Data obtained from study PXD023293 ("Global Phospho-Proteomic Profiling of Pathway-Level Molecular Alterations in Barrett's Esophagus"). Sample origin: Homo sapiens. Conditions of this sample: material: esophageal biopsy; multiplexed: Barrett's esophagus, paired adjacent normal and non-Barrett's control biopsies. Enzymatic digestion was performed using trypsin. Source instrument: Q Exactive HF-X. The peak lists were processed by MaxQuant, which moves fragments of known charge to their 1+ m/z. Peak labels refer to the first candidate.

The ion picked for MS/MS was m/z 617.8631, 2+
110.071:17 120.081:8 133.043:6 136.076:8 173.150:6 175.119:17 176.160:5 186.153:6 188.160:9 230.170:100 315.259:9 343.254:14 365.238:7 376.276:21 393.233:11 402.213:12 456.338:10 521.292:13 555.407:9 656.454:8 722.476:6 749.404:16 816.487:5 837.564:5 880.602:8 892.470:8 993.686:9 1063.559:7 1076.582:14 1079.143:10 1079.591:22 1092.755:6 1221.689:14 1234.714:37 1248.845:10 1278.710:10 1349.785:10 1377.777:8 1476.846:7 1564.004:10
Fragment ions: 175.12 = y1; 892.47 = y7; 343.25 = b1; 456.34 = b2; 555.41 = b3; 656.45 = b4; 816.49 = b5; 402.21 = y3-NH3; 315.26 = a1; 1234.71 = p; 120.08 = immonium F; 133.04 = immonium C(cam); 230.17 = intact tag
Best hit: (tmt)-LLVTC(cam)PFR (almost certain)
Mods: a TMT 6/10/11-plex tag on the N-terminus and carbamidomethylation on C5; Molecular formula: C54[13C]4H96N13[15N]O13S; Monoisotopic mass: 1233.7107 Da; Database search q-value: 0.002; Protein: E3 ubiquitin-protein ligase LNX (LNX1, Q8TBB1); Position in protein: 101-108; Species: Homo sapiens; Stretches of unproven order: P6-F7